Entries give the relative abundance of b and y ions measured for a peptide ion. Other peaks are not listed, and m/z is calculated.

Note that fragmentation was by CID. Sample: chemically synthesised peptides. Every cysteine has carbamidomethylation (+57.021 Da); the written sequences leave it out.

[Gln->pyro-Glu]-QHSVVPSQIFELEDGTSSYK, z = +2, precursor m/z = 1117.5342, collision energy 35
1700.801 : 100 [y_15]
534.267 : 35 [b_5]
1275.574 : 30 [y_11]
435.199 : 28 [b_4]
642.309 : 11 [y_6]
757.336 : 10 [y_7]
886.379 : 10 [y_8]
959.495 : 10 [b_9]
850.904 : 9 [y_15(2+)]
1388.658 : 9 [y_12]
1799.870 : 9 [y_16]
999.463 : 8 [y_9]
1235.605 : 7 [b_11]
1592.759 : 7 [b_14]
900.439 : 6 [y_16(2+)]
1128.505 : 6 [y_10]
1348.690 : 6 [b_12]
336.130 : 5 [b_3]
1477.732 : 5 [b_13]
758.862 : 3 [y_13(2+)]
846.410 : 3 [b_8]
1516.717 : 3 [y_13]
484.240 : 2 [y_4]
585.288 : 2 [y_5]
739.370 : 2 [b_13(2+)]
962.950 : 2 [b_18(2+)]
1044.481 : 2 [b_19(2+)]
1062.018 : 2 [y_19(2+)]
1106.563 : 2 [b_10]
1603.749 : 2 [y_14]
638.291 : 1 [y_11(2+)]
718.352 : 1 [b_7]
919.434 : 1 [b_17(2+)]
1649.781 : 1 [b_15]
1750.828 : 1 [b_16]

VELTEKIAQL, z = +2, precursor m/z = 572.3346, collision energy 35
915.551 : 100 [y_8]
506.787 : 82 [b_9(2+)]
229.118 : 70 [b_2]
802.467 : 65 [y_7]
884.509 : 60 [b_8]
701.419 : 40 [y_6]
813.472 : 36 [b_7]
342.202 : 26 [b_3]
443.250 : 26 [b_4]
260.160 : 20 [y_2]
458.279 : 20 [y_8(2+)]
1012.567 : 19 [b_9]
444.282 : 17 [y_4]
331.198 : 14 [y_3]
700.388 : 12 [b_6]
442.758 : 9 [b_8(2+)]
407.239 : 8 [b_7(2+)]
522.800 : 8 [y_9(2+)]
1044.594 : 3 [y_9]
351.213 : 2 [y_6(2+)]
401.737 : 1 [y_7(2+)]

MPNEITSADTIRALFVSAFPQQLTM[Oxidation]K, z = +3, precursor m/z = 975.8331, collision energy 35
861.450 : 100 [y_7]
1171.115 : 70 [y_21(2+)]
1008.518 : 52 [y_8]
959.414 : 47 [b_9]
1166.587 : 43 [y_10]
1227.657 : 42 [y_22(2+)]
1120.591 : 30 [y_20(2+)]
1033.025 : 29 [b_19(2+)]
1265.656 : 28 [y_11]
1329.647 : 25 [b_12]
1079.555 : 22 [y_9]
880.456 : 21 [b_16(2+)]
830.922 : 20 [b_15(2+)]
844.387 : 20 [b_8]
1349.199 : 20 [y_24(2+)]
933.519 : 18 [y_16(2+)]
757.388 : 15 [b_14(2+)]
1412.724 : 15 [y_12]
585.270 : 13 [b_5]
923.972 : 12 [b_17(2+)]
1081.551 : 12 [b_20(2+)]
665.327 : 11 [b_12(2+)]
764.397 : 11 [y_6]
1041.556 : 11 [y_18(2+)]
1209.610 : 10 [b_22(2+)]
1292.178 : 10 [y_23(2+)]
472.186 : 9 [b_4]
798.926 : 9 [y_14(2+)]
1077.075 : 9 [y_19(2+)]
1316.676 : 9 [b_24(2+)]
773.350 : 8 [b_7]
1390.193 : 8 [b_25(2+)]
431.229 : 7 [y_7(2+)]
504.763 : 7 [y_8(2+)]
508.280 : 7 [y_4]
686.318 : 7 [b_6]
700.846 : 7 [b_13(2+)]
876.977 : 7 [y_15(2+)]
1397.726 : 7 [y_25(2+)]
1513.768 : 7 [b_14]
706.866 : 6 [y_12(2+)]
763.408 : 6 [y_13(2+)]
1060.462 : 6 [b_10]
1173.546 : 6 [b_11]
395.196 : 5 [y_3]
636.339 : 5 [y_5]
984.043 : 5 [y_17(2+)]
540.281 : 4 [y_9(2+)]
633.332 : 4 [y_11(2+)]
343.143 : 3 [b_3]
294.148 : 2 [y_2]
1400.684 : 2 [b_13]
1525.808 : 2 [y_13]
1759.905 : 2 [b_16]
318.673 : 1 [y_5(2+)]
583.797 : 1 [y_10(2+)]
1596.845 : 1 [y_14]
1660.836 : 1 [b_15]
1752.947 : 1 [y_15]
1917.974 : 1 [b_18]

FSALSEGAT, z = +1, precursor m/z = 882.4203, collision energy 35
763.362 : 100 [b_8]
635.304 : 25 [b_6]
735.352 : 21 [y_8]
692.325 : 15 [b_7]
464.199 : 14 [y_5]
577.283 : 8 [y_6]
648.320 : 8 [y_7]
419.229 : 4 [b_4]
506.261 : 4 [b_5]
306.145 : 1 [b_3]
377.167 : 1 [y_4]

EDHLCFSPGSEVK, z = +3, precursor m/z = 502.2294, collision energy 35
616.330 : 100 [y_6]
445.179 : 56 [b_7(2+)]
308.669 : 51 [y_6(2+)]
889.351 : 13 [b_7]
352.185 : 8 [y_7(2+)]
519.277 : 8 [y_5]
703.362 : 8 [y_7]
401.663 : 5 [b_6(2+)]
493.705 : 5 [b_8(2+)]
246.181 : 4 [y_2]
495.220 : 4 [b_4]
802.319 : 4 [b_6]
630.253 : 3 [b_11(2+)]
655.250 : 3 [b_5]
328.129 : 2 [b_5(2+)]
425.719 : 2 [y_8(2+)]
462.256 : 2 [y_4]
679.788 : 2 [b_12(2+)]

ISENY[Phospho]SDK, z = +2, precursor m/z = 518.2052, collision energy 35
922.319 : 100 [y_7]
835.287 : 53 [y_6]
461.663 : 41 [y_7(2+)]
706.244 : 41 [y_5]
201.123 : 33 [b_2]
418.147 : 24 [y_6(2+)]
349.172 : 14 [y_3]
592.201 : 14 [y_4]
889.298 : 11 [b_7]
687.239 : 9 [b_5]
330.166 : 8 [b_3]
262.140 : 6 [y_2]
444.209 : 4 [b_4]
774.271 : 3 [b_6]
147.113 : 2 [y_1]
353.626 : 1 [y_5(2+)]

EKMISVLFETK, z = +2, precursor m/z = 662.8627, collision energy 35
823.456 : 100 [y_7]
1067.581 : 100 [y_9]
936.540 : 68 [y_8]
1195.676 : 68 [y_10]
637.356 : 35 [y_5]
524.271 : 32 [y_4]
598.341 : 32 [y_10(2+)]
502.269 : 23 [b_4]
389.185 : 19 [b_3]
736.424 : 19 [y_6]
1077.565 : 19 [b_9]
1178.613 : 19 [b_10]
248.160 : 16 [y_2]
258.145 : 10 [b_2]
801.454 : 10 [b_7]
948.522 : 10 [b_8]
377.203 : 6 [y_3]
539.286 : 6 [b_9(2+)]
688.370 : 6 [b_6]